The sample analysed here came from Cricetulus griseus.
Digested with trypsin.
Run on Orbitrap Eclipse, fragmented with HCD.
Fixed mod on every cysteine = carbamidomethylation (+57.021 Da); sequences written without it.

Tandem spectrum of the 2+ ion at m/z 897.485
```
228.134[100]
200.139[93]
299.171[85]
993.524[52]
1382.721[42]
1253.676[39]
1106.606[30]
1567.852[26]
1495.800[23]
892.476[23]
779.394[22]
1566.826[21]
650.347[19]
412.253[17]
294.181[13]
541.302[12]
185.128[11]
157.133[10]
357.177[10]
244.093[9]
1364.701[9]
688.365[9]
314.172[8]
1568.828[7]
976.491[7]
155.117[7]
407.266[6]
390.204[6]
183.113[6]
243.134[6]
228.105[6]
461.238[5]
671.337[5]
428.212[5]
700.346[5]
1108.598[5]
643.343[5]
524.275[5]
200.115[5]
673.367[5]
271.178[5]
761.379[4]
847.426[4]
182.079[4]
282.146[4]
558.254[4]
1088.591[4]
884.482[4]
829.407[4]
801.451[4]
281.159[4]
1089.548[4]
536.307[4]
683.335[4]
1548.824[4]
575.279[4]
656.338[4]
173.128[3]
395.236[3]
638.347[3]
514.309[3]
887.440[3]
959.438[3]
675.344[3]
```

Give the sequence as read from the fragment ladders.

The precursor's neutral mass is 1792.955 Da, given m/z 897.485 and charge 2+.

y ladder from the C-terminus, baseline water + proton = 19.018:
y2 294.181: +275.163 = a gap that fits F + K (order open)
y3 407.266: +113.085 = L/I
y4 536.307: +129.041 = E
y5 650.347: +114.040 = N
y6 779.394: +129.047 = E
y7 892.476: +113.082 = L/I
y8 993.524: +101.048 = T
y9 1106.606: +113.082 = L/I
y10 1253.676: +147.070 = F
y11 1382.721: +129.045 = E
y12 1495.800: +113.079 = L/I
y13 1566.826: +71.026 = A
Subtract the last y ion from the whole peptide (MH+): 227.14 = a gap that fits A + R, or L/I + N, or Q + V (order open)

b series (read from the N-terminus; start 1.007, a proton):
b2 228.134: +227.127 = a gap that fits A + R, or L/I + N, or Q + V (order open)
b3 299.171: +71.037 = A
b4 412.253: +113.082 = L/I
b5 541.302: +129.049 = E
b6 688.365: +147.063 = F
b7 801.451: +113.086 = L/I

Sequence with mass gaps: <227.127>ALEFLTLENEL<275.163>. Leu and Ile weigh the same, so both are written L.

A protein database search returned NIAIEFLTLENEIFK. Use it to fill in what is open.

227.127: NI, 227.127 by calculation
275.163: FK, 275.163 by calculation
Peptide mass: 1792.961 Da (calculated).

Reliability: high, 99%
Peak identities: 228.134 = b2; 200.139 = a2; 299.171 = b3; 993.524 = y8; 1382.721 = y11; 1253.676 = y10; 1106.606 = y9; 1495.800 = y12; 892.476 = y7; 779.394 = y6; 1566.826 = y13; 650.347 = y5; 412.253 = b4; 294.181 = y2; 541.302 = b5; 185.128 = int IA; 157.133 = int IA-CO; 357.177 = int LEN; 244.093 = int EN; 1364.701 = y11-H2O; 688.365 = b6; 314.172 = int AIE; 976.491 = y8-NH3; 407.266 = y3; 390.204 = int IEF; 243.134 = int IE; 461.238 = int AIEF; 671.337 = b6-NH3; 524.275 = b5-NH3; 271.178 = a3; 761.379 = y6-H2O; 282.146 = b3-NH3; 1088.591 = y9-H2O; 884.482 = b8-H2O; 801.451 = b7; 281.159 = b3-H2O; 536.307 = y4; 1548.824 = y13-H2O